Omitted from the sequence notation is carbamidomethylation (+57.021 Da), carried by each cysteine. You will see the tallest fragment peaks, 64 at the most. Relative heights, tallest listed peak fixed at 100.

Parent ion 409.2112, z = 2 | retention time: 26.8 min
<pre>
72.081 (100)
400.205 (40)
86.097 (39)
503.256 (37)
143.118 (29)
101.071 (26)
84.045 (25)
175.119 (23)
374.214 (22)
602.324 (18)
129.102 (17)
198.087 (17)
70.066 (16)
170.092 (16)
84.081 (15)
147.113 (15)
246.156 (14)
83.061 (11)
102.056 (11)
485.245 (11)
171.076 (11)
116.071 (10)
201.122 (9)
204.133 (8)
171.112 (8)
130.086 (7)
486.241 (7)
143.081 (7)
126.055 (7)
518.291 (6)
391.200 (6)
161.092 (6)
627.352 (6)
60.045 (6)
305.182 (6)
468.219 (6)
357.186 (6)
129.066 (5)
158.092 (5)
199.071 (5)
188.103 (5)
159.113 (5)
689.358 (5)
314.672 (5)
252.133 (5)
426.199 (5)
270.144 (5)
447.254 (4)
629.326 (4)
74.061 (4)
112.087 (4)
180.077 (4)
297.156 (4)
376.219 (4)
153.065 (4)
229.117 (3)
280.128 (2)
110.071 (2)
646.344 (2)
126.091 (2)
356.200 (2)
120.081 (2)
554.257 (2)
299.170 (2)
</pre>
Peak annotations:
72.081: immonium V
400.205: p-H2O^2
503.256: y4
101.071: a1
84.045: immonium E-H2O
175.119: y1
374.214: y3
602.324: y5
198.087: b2-H2O
246.156: y2
102.056: immonium E
485.245: y4-H2O
201.122: internal-VE-CO
60.045: immonium S
357.186: y3-NH3
158.092: y1-NH3
199.071: b2-NH3
188.103: a2
689.358: y6
252.133: y4^2
426.199: b4-H2O
112.087: immonium R-NH3
297.156: b3-H2O
229.117: internal-VE
554.257: b5-H2O
Peptide call: QSVEQAR
Match probability: 99%
Mods: none; Formula: C32H56N12O13; Theoretical neutral mass: 816.4090 Da; Error: -1.4 ppm; Intensity explained: 56%

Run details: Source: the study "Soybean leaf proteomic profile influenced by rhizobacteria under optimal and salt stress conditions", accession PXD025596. The sample is from Glycine max. Digest: trypsin. Spectra were acquired on Q Exactive HF.